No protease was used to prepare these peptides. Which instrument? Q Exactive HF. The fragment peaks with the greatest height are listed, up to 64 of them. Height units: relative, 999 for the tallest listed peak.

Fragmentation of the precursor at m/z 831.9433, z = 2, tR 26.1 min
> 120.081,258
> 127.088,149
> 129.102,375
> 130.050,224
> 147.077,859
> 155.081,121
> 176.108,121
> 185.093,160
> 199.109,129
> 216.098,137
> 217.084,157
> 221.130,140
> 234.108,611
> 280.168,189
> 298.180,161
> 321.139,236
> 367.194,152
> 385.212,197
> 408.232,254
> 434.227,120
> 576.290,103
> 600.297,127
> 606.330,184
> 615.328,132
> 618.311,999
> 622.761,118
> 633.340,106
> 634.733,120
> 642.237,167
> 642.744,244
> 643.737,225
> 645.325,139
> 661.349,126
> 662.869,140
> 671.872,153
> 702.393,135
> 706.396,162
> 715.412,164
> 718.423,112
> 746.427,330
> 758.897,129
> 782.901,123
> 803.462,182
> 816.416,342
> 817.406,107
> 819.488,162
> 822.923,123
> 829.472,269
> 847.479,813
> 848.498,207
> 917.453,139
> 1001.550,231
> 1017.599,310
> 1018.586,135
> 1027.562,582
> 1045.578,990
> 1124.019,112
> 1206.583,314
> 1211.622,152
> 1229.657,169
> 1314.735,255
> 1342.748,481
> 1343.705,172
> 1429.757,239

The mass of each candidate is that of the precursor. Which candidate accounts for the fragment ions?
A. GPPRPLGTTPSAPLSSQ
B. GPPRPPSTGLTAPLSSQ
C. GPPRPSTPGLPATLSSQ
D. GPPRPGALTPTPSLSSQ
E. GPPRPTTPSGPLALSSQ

Answer D: GPPRPGALTPTPSLSSQ. Counting the matched b and y ions gives 12 for A, 12 for B, 12 for C, 19 for D and 14 for E.

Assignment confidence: 99%
Assigned peaks: a2 at 127.088, y1-NH3 at 130.050, y1 at 147.077, b2 at 155.081, int PS at 185.093, int TP at 199.109, y2-H2O at 216.098, y2-NH3 at 217.084, y2 at 234.108, y3 at 321.139, b4 at 408.232, y4 at 434.227, y6-H2O at 600.297, b13-H2O^2 at 606.330, b13^2 at 615.328, y6 at 618.311, b7 at 633.340, b14-H2O^2 at 662.869, b14^2 at 671.872, b15-H2O^2 at 706.396, b8 at 746.427, b16^2 at 758.897, y8 at 816.416, p-H2O^2 at 822.923, b9-H2O at 829.472, b9 at 847.479, y9 at 917.453, b11-H2O at 1027.562, b11 at 1045.578, b13 at 1229.657, b14 at 1342.748, b15 at 1429.757